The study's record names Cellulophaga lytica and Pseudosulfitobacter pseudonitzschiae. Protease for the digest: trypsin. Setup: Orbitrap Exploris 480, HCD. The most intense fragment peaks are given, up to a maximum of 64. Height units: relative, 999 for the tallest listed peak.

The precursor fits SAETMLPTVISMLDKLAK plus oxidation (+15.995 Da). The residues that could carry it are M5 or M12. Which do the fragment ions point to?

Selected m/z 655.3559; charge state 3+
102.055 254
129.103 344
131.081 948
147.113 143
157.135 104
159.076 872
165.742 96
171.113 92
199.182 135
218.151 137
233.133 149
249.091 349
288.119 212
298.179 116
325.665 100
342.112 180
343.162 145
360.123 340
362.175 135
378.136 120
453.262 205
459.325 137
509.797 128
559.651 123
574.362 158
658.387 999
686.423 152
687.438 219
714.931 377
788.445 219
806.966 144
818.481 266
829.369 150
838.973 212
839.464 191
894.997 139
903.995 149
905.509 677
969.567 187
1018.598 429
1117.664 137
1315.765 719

On the basis of y12^2 at 658.387, y8 at 905.509 and y12 at 1315.765, the site that fits is M5, not M12. So it is M5: SAETM[+15.9949]LPTVISMLDKLAK.

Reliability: 99%
Ions assigned: {"102.055": "imm E", "129.103": "y1-H2O", "131.081": "a2", "147.113": "y1", "159.076": "b2", "218.151": "y2", "249.091": "internal TM[+15.9949]", "288.119": "b3", "298.179": "internal PTV", "360.123": "internal ETM[+15.9949]-H2O", "362.175": "internal TM[+15.9949]L", "378.136": "internal ETM[+15.9949]", "453.262": "y8^2", "459.325": "y4", "509.797": "y9^2", "559.651": "y15^3", "574.362": "y5", "658.387": "y12^2", "687.438": "y6", "714.931": "y13^2", "788.445": "y14^2", "806.966": "y15-CH4SO^2", "818.481": "y7", "829.369": "b8-H2O", "838.973": "y15^2", "905.509": "y8", "1018.598": "y9", "1117.664": "y10", "1315.765": "y12"}